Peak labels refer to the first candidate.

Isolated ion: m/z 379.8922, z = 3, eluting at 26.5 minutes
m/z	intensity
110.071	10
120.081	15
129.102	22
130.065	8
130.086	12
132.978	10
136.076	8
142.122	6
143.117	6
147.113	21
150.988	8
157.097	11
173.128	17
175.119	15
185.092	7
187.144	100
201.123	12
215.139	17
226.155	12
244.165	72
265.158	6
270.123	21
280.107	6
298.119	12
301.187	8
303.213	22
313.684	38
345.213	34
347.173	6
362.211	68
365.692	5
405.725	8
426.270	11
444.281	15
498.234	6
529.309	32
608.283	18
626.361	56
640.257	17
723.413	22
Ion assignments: 157.097 (internal SP-CO), 173.128 (internal LS-CO), 175.119 (y1), 185.092 (internal SP), 187.144 (a2), 201.123 (internal LS), 215.139 (b2), 265.158 (y4++), 303.213 (y2), 313.684 (y5++), 362.211 (y6++), 405.725 (y7++), 529.309 (y4), 626.361 (y5), 723.413 (y6)
Best hit: TILSPPPEKR (almost certain, 99%)
Monoisotopic mass: 1136.6554 Da | Share of listed intensity explained: 54% | Bonds covered: 7 of 9

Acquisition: The specimen is from Homo sapiens. Ion dissociation was performed by HCD.